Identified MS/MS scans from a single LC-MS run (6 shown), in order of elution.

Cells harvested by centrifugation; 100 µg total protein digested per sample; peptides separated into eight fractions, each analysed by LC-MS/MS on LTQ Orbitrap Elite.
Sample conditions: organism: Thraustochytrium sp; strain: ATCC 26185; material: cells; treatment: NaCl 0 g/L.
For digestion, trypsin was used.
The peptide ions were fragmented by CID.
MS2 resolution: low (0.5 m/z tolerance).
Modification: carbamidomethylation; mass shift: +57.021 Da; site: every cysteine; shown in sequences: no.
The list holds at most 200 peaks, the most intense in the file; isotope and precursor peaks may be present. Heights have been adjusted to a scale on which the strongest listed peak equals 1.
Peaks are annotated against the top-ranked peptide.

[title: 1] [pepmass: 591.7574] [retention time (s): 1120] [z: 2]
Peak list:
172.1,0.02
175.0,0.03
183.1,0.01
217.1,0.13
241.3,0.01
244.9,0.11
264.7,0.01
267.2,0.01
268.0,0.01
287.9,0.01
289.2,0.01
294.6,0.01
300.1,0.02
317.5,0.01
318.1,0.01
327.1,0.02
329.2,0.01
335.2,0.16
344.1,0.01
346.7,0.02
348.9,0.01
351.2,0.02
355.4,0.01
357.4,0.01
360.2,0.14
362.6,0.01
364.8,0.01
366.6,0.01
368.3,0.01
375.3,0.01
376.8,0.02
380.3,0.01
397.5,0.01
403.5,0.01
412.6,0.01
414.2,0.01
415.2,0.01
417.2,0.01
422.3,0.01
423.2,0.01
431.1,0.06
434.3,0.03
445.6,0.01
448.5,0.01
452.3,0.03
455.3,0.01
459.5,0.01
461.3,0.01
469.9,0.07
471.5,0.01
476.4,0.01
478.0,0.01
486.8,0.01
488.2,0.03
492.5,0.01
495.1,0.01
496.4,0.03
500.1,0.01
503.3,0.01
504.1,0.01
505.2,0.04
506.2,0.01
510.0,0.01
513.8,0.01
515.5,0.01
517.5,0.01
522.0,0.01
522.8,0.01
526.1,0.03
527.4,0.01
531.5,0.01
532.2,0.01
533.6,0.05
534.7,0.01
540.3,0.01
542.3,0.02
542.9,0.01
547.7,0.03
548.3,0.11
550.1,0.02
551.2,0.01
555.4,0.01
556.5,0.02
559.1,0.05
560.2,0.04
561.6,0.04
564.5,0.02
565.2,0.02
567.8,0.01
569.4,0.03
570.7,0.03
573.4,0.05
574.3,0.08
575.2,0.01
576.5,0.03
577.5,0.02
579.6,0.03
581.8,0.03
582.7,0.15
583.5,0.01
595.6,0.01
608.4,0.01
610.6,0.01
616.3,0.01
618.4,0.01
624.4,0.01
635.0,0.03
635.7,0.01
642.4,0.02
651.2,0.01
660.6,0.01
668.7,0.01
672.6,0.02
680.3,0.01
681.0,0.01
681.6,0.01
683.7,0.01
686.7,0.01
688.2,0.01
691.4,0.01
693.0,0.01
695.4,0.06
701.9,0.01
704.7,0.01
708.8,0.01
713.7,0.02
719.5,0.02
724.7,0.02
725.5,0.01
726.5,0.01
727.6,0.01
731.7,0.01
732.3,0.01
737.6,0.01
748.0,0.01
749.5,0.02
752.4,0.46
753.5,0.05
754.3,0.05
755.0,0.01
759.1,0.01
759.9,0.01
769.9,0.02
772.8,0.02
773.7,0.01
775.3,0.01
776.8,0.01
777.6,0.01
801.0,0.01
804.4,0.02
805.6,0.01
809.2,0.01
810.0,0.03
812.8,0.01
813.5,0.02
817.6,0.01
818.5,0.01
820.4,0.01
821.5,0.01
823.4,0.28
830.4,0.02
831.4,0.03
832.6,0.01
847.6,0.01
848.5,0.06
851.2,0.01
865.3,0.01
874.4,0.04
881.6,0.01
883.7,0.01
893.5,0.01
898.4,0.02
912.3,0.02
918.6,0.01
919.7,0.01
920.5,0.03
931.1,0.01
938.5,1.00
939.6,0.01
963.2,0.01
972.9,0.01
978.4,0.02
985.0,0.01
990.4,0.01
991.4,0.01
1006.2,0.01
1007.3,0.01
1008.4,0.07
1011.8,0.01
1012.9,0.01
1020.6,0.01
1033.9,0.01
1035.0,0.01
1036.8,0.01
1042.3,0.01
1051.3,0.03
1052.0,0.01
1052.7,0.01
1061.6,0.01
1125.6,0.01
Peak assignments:
- y(8), 938.5
- y(6), 752.4
- y(7), 823.4
- y(2), 335.2
- precursor-H2O++, 582.7
- b(3), 360.2
- a(2), 217.1
- y(4), 548.3
- b(9), 1008.4
- y(8)++, 469.9
- b(4), 431.1
- y(5), 695.4
- b(8), 848.5
- y(6) M+1, 753.5
- b(5), 488.2
- b(8)-NH3, 831.4
- y(8)-H2O, 920.5
- y(3), 434.3
- b(8)-H2O, 830.4
- y(8) M+1, 939.6
- b(8)-NH3 M+1, 832.6
What it could be:
1. MIDAGM[Oxidation]NVCR - secure
Precursor mass error: +0.9 ppm; Residues whose order the peaks leave open: M1-I2

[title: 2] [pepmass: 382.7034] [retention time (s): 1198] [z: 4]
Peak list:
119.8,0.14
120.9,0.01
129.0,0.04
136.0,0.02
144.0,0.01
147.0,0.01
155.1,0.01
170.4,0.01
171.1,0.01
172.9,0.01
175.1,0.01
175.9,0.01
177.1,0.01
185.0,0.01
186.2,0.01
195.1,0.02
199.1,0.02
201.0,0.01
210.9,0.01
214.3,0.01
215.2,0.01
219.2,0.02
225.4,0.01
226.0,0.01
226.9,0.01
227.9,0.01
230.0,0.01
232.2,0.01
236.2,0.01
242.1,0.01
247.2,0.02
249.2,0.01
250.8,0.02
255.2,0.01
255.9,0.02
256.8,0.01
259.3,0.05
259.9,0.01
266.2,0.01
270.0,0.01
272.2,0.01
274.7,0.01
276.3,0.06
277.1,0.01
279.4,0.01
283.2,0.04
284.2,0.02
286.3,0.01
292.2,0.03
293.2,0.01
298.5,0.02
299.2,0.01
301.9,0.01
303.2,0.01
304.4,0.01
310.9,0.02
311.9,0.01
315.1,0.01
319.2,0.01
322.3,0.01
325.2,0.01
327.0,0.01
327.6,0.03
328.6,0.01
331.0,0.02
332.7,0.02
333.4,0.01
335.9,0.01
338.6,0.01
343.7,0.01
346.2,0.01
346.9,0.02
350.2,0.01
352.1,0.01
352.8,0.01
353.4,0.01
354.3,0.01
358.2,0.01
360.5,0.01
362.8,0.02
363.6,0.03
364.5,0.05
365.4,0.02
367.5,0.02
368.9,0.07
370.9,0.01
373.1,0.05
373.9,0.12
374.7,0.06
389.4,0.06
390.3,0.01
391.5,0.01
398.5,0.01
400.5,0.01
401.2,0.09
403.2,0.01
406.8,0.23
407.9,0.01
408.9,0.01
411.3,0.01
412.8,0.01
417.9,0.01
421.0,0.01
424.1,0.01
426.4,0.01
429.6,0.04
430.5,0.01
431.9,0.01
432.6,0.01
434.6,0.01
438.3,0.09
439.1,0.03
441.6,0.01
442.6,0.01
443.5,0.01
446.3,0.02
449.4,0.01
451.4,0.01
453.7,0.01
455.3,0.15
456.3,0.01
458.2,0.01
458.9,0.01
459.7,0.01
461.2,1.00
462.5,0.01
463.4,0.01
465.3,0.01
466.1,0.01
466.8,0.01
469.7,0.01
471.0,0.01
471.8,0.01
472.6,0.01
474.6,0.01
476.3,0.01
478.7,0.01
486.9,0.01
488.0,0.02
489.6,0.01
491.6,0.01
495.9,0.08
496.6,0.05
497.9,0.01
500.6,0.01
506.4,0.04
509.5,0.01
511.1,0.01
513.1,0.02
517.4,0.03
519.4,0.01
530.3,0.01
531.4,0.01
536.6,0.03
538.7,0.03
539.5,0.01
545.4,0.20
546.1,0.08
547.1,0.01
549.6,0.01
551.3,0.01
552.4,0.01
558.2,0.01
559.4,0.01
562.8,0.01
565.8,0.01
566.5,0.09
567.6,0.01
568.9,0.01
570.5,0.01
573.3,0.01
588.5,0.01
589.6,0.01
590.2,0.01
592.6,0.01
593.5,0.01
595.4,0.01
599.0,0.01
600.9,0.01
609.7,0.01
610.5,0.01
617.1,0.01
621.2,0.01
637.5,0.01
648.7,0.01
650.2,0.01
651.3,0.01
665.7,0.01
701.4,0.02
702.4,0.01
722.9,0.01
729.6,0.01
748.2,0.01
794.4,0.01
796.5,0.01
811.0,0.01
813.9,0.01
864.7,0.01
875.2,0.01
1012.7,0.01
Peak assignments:
- y(11)+++, 461.2
- y(10)+++, 406.8
- y(9)++, 545.4
- y(6)++, 373.9
- y(7)++, 438.3
- y(8)++, 495.9
- y(2), 276.3
- y(3), 389.4
- b(8)++, 506.4
- a(2), 283.2
- y(4), 517.4
- y(3) M+1, 390.3
What it could be:
1. FYKVDENDKITR - secure
Precursor mass error: +7.6 ppm; Residues whose order the peaks leave open: N7-D8, T11-R12

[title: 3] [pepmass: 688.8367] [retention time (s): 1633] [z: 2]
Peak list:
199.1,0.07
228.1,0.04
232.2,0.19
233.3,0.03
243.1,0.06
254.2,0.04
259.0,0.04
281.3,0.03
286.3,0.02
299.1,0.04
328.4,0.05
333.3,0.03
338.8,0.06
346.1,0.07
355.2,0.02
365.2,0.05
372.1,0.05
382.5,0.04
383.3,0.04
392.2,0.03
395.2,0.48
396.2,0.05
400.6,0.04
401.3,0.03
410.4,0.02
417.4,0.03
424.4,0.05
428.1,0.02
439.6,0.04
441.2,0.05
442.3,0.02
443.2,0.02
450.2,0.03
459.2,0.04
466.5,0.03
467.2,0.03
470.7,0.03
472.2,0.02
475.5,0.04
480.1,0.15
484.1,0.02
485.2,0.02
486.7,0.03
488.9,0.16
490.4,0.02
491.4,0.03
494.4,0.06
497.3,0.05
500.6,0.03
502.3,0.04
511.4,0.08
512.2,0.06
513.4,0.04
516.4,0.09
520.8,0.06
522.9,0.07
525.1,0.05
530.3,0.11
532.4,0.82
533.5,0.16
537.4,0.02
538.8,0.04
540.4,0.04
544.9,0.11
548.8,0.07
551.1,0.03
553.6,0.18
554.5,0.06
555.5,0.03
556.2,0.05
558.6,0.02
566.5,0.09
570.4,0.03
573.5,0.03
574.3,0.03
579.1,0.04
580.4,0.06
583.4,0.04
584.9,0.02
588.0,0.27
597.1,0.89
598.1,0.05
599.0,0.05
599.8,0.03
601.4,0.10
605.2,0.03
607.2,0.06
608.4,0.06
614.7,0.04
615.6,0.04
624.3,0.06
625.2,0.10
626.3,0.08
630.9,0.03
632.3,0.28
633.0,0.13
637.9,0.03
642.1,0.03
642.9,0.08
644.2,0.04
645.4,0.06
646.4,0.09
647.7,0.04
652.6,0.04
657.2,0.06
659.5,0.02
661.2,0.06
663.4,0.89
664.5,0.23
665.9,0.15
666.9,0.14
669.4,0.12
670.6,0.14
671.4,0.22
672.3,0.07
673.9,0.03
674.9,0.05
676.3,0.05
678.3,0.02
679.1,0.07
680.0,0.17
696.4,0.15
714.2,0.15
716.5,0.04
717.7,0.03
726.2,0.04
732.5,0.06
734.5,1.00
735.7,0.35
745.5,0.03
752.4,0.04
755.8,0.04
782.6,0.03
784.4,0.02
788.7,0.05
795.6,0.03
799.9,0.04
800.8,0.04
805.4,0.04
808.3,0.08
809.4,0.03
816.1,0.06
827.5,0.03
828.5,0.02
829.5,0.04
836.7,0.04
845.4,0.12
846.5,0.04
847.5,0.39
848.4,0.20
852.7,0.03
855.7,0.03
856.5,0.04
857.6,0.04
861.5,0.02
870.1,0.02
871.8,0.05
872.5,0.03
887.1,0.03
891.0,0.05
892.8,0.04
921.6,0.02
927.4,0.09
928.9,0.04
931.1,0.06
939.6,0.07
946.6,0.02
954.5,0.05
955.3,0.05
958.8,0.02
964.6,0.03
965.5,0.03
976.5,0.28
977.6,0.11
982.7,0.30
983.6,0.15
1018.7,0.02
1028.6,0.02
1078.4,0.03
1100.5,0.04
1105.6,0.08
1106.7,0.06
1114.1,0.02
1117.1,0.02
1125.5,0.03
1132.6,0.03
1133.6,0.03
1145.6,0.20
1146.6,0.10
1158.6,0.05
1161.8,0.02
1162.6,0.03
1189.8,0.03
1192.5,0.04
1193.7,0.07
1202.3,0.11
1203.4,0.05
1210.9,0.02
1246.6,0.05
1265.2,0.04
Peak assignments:
- y(6), 734.5
- y(10)++, 597.1
- y(5), 663.4
- y(4), 532.4
- y(3), 395.2
- y(7), 847.5
- b(9), 982.7
- y(8), 976.5
- y(11)++, 632.3
- y(5) M+1, 664.5
- b(10), 1145.6
- y(7) M+1, 848.4
- y(2), 232.2
- y(9)++, 553.6
- precursor-H2O++, 680.0
- y(8)++, 488.9
- y(4) M+1, 533.5
- b(7), 714.2
- b(7)-H2O, 696.4
- b(9) M+1, 983.6
- b(8), 845.4
- b(5), 530.3
- y(8) M+1, 977.6
- b(10) M+1, 1146.6
- b(6)-H2O, 625.2
- y(9), 1105.6
- y(9) M+1, 1106.7
- y(3) M+1, 396.2
- b(8) M+1, 846.5
- b(3)-H2O, 254.2
- y(10), 1192.5
- b(4), 401.3
What it could be:
1. LASEELAMHYGR - secure
Precursor mass error: +2.5 ppm; Residues whose order the peaks leave open: G11-R12

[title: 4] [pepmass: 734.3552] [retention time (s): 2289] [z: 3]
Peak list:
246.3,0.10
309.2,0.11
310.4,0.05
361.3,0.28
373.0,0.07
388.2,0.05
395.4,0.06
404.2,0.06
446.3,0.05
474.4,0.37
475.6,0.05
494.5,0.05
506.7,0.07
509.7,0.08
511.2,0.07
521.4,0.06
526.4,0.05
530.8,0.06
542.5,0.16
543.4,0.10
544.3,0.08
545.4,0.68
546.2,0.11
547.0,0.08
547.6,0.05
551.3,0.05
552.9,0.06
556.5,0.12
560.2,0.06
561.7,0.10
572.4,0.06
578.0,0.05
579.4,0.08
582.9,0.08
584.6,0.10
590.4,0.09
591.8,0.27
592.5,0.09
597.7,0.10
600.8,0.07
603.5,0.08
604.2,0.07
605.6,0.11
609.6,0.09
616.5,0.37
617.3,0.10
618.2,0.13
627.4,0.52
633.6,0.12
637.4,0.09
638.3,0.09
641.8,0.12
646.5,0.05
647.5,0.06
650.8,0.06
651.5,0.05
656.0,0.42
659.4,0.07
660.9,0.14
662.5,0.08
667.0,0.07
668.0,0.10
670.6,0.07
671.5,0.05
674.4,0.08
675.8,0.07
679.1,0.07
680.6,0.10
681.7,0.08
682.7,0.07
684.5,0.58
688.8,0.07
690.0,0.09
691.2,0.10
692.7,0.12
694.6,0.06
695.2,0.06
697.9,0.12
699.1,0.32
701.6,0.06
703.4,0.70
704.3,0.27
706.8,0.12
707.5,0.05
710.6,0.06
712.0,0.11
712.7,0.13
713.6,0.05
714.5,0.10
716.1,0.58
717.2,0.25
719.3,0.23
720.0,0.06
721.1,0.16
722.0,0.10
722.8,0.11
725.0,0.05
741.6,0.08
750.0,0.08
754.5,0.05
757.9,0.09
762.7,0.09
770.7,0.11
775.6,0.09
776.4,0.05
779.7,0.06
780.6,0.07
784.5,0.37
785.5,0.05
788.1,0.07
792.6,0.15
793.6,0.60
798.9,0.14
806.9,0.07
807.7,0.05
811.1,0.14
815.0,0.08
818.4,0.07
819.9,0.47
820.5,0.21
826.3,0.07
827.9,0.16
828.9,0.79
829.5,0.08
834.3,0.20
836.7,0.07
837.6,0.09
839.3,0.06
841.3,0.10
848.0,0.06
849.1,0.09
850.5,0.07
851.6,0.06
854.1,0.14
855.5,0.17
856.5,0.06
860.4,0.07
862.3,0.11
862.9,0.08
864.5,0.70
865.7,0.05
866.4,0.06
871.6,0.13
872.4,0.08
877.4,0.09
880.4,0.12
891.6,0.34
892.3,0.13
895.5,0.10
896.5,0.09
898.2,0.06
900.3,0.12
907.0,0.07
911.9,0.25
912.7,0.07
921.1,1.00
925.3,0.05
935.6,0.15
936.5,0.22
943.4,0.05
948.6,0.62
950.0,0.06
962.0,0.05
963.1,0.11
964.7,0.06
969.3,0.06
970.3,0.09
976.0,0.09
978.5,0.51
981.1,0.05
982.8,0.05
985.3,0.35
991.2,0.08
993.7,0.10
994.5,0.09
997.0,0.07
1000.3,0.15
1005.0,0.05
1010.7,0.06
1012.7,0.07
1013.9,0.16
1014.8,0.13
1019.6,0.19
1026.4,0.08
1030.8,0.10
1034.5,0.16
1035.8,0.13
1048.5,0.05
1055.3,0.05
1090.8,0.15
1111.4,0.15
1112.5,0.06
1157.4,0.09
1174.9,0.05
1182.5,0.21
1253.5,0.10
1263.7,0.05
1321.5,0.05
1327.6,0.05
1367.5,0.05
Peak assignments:
- b(20)++, 921.1
- b(18)++, 828.9
- y(7), 703.4
- b(19)++, 864.5
- y(5), 545.4
- y(10), 948.6
- b(17)++, 793.6
- b(15)++, 684.5
- b(13)++, 627.4
- b(21)++, 978.5
- b(14)++, 656.0
- y(4), 474.4
- y(6), 616.5
- y(21)++, 985.3
- y(9), 891.6
- y(3), 361.3
- y(7) M+1, 704.3
- y(11), 1019.6
- y(17)++, 792.6
- y(20)++, 935.6
- y(22)++, 1035.8
- y(19)++, 871.6
- b(11)++, 556.5
- y(15)++, 692.7
- y(5) M+1, 546.2
- y(2), 246.3
- a(6), 590.4
- b(16)++, 750.0
- y(4) M+1, 475.6
What it could be:
1. MTVQSAAEHGVAAGGMSAALDAR - secure
Precursor mass error: +3.3 ppm; Residues whose order the peaks leave open: S5-A6, A7-E8, H9-V11, A22-R23

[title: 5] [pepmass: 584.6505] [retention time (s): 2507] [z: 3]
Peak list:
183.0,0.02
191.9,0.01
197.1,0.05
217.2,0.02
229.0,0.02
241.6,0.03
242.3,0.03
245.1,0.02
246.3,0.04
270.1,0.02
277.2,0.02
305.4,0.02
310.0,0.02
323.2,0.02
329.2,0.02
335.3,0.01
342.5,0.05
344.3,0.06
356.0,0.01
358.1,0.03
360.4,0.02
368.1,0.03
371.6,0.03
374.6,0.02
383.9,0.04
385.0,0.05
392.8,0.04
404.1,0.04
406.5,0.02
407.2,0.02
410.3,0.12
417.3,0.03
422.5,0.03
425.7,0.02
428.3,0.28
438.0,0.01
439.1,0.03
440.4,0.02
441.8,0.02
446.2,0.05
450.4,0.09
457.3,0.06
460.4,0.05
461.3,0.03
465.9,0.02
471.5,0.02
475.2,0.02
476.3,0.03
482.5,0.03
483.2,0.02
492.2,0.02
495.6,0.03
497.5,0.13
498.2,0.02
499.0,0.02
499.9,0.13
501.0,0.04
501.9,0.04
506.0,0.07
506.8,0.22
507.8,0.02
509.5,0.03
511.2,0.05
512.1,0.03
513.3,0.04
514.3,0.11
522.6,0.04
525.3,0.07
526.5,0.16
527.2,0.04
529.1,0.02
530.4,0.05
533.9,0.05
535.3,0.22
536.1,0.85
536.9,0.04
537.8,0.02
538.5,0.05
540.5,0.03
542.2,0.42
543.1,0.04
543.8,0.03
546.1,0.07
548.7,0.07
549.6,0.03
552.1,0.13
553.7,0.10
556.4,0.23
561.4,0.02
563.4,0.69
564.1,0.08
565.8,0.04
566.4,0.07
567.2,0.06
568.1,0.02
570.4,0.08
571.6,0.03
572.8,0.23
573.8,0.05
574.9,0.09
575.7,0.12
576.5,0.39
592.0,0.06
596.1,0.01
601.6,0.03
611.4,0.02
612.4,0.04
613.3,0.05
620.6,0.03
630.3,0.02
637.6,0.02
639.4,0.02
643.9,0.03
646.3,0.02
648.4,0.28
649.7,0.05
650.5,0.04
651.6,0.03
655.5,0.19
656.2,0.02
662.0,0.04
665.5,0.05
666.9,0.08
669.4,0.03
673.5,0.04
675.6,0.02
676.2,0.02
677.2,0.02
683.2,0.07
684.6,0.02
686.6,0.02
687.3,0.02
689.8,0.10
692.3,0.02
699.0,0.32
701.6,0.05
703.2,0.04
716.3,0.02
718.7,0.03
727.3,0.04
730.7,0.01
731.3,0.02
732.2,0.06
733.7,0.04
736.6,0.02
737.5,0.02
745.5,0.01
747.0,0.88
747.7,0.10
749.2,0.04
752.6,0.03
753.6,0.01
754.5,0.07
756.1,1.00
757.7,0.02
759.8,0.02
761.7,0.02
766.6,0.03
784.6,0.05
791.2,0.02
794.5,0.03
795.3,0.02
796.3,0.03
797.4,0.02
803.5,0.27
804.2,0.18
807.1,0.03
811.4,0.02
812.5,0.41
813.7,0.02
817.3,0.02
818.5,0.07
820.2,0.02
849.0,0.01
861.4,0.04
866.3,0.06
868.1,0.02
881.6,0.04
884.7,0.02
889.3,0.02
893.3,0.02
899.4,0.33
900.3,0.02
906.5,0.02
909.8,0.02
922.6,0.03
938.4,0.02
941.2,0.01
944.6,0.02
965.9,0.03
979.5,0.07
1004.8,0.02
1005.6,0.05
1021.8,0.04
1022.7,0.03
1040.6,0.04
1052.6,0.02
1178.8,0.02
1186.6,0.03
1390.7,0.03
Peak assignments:
- y(14)++, 756.1
- y(14)-H2O++, 747.0
- y(15)+++, 542.2
- y(15)++, 812.5
- y(13)++, 699.0
- y(12)++, 648.4
- b(16)++ or y(15)-H2O++, 803.5
- y(5)-H2O, 556.4
- y(10)++, 535.3
- a(7), 655.5
- y(10)-H2O++, 526.5
- y(9)++, 499.9
- b(6), 570.4
- b(8), 754.5
- b(5), 457.3
- y(8), 861.4
- b(3), 242.3
- b(6) M+1, 571.6
- b(14), 1390.7
What it could be:
1. GAINTLIAHGDDLVQSK - secure
Precursor mass error: +4.7 ppm; Residues whose order the peaks leave open: G1-A2, G10-V14, Q15-K17

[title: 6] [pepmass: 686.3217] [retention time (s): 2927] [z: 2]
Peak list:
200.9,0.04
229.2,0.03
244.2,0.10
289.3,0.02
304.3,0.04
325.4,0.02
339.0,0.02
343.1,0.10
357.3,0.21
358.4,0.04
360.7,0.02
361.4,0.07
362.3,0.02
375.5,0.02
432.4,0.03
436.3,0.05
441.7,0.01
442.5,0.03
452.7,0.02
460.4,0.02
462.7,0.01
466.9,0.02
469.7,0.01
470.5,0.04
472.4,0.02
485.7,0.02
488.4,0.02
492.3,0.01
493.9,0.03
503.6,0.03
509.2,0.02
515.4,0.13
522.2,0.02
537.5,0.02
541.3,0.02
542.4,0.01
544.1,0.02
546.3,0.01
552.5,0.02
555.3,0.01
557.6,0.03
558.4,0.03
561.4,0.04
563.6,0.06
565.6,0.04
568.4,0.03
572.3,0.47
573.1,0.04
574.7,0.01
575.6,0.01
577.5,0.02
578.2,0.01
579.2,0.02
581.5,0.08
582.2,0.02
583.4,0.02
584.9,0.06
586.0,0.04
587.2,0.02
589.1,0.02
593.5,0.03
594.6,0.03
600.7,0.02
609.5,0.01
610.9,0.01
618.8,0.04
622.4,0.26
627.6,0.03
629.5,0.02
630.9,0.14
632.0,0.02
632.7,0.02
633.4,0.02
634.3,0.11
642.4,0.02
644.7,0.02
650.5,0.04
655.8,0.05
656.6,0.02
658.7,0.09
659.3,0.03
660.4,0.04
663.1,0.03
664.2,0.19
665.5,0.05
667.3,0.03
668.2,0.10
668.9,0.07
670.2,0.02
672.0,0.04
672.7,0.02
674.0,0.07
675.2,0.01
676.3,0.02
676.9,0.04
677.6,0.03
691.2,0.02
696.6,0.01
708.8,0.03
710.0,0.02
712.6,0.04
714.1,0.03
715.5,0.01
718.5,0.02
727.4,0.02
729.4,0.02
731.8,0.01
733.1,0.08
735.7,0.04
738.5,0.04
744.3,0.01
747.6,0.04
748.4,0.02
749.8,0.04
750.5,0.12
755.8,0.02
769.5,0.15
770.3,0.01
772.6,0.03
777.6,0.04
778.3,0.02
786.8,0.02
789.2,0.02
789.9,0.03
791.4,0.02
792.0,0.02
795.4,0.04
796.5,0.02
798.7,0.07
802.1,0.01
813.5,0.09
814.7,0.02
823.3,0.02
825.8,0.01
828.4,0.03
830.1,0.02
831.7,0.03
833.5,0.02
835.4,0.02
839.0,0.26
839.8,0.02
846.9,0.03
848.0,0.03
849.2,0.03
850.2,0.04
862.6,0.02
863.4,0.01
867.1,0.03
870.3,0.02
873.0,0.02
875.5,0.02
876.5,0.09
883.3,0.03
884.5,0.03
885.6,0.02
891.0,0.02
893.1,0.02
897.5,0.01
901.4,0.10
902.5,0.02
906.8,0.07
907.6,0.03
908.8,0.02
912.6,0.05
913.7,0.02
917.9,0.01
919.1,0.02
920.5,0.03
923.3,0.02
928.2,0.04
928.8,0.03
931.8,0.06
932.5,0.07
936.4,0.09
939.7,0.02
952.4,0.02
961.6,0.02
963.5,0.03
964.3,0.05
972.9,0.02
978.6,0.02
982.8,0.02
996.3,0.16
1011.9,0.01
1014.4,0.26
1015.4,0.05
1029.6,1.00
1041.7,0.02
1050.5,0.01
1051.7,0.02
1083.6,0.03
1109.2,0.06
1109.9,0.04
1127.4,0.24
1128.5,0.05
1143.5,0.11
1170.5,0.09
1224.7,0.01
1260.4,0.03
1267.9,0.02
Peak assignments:
- y(9), 1029.6
- y(10)++, 572.3
- y(6), 622.4
- y(7), 769.5
- y(9)++, 515.4
- b(6), 750.5
- y(10), 1143.5
- b(3), 343.1
- b(8), 936.4
- y(8), 932.5
- y(4), 436.3
- b(2), 229.2
- b(9), 1083.6
- y(3), 289.3
What it could be:
1. DLNPYFGEFGGR - secure
Precursor mass error: +2.4 ppm; Residues whose order the peaks leave open: D1-L2, G7-E8, G10-R12